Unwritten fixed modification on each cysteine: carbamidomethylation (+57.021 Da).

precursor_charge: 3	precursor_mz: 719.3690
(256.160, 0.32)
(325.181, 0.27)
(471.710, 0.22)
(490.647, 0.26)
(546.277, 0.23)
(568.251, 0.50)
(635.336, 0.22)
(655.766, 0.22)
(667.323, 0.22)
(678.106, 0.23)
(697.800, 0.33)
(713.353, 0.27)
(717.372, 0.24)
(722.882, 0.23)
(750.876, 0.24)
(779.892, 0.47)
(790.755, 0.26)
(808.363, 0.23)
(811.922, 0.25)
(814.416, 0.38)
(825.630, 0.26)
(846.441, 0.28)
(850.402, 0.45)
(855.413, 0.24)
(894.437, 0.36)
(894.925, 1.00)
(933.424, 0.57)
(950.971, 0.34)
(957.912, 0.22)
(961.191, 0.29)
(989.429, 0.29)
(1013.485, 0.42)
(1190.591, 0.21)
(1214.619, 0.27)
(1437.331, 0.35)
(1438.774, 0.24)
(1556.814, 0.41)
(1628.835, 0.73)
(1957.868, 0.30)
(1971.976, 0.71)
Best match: IAAICAGPTALLAHEVGFGCK (confidence 90%)
Monoisotopic mass: 2155.0918 Da
Organism: Mus musculus
Observed mass: 2155.085 Da
Ions assigned: y5 = 568.251, y6 = 667.323, y8 = 933.424, y16^2 = 814.416, y17^2 = 894.437, y18^2 = 950.971, y19 = 1971.976

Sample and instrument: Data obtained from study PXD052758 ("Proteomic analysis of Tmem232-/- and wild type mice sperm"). The sample was taken from Mus musculus. Conditions of this sample: material: sperm from caudal epididymis; time: 8 weeks old; multiplexed genotypes: Tmem232 knockout and wild type. Proteolysis: trypsin. The instrument was timsTOF Pro. The software merged each recognised isotope cluster into one peak at charge 1.